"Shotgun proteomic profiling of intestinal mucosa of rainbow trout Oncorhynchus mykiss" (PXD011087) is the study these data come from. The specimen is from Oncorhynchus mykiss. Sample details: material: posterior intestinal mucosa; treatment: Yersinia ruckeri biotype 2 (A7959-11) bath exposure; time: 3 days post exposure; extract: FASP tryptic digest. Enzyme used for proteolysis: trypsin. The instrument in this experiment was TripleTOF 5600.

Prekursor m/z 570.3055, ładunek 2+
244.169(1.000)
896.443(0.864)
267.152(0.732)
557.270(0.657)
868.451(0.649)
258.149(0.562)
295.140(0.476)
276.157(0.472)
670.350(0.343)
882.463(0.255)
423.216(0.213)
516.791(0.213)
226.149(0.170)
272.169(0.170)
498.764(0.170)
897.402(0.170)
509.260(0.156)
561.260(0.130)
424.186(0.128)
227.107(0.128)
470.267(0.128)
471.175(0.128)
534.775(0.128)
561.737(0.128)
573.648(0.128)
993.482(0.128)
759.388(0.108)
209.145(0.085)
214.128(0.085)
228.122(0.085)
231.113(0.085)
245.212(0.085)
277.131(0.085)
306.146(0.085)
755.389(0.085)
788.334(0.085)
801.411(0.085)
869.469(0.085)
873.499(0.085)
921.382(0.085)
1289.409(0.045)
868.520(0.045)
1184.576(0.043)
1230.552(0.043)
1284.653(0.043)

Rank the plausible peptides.
TRPSDIPEPK 98%

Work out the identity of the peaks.
y2 244.169; y4 470.267; b5 557.270; b6 670.350; a8 868.451; y8 882.463; b8 896.443; b9 993.482